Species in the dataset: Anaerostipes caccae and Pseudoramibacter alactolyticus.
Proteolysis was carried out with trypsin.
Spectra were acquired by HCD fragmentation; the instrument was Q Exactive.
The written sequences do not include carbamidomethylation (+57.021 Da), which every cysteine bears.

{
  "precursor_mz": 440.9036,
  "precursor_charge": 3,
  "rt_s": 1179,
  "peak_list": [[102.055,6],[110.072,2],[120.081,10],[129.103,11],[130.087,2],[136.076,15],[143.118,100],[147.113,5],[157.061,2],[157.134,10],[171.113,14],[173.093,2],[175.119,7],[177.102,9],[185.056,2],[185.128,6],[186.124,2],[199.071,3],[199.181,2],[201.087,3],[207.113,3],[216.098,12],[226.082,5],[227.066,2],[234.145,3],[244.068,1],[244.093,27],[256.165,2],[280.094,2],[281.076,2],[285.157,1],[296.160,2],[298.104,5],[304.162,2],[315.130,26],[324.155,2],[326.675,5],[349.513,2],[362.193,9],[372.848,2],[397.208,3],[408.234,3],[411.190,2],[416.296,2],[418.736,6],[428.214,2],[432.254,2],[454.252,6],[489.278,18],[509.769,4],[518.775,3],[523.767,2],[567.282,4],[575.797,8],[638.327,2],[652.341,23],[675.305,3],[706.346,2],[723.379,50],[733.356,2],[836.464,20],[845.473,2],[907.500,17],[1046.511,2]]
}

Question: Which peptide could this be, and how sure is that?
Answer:
- GINEAIAYGKER (99%)

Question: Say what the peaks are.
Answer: 143.118 [a2] | 723.379 [y6] | 244.093 [int. NE] | 315.130 [int. NEA] | 652.341 [y5] | 836.464 [y7] | 489.278 [y4] | 907.500 [y8] | 136.076 [Imm-Y] | 171.113 [b2] | 216.098 [int. NE-CO] | 157.134 [int. AI-CO] | 362.193 [y6^2+] | 575.797 [y10^2+] | 175.119 [y1] | 185.128 [int. AI] | 454.252 [y8^2+] | 418.736 [y7^2+] | 102.055 [Imm-E] | 326.675 [y5^2+] | 226.082 [int. NE-H2O] | 509.769 [y9-H2O^2+] | 567.282 [y10-NH3^2+] | 518.775 [y9^2+] | 201.087 [int. EA] | 428.214 [int. INEA] | 304.162 [y2] | 706.346 [y6-NH3] | 256.165 [int. AIA] | 432.254 [y3] | 173.093 [int. EA-CO] | 186.124 [int. GK] | 285.157 [b3]

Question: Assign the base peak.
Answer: m/z 143.118 is a2: the first 2 residues (GI), charge 1+, minus CO.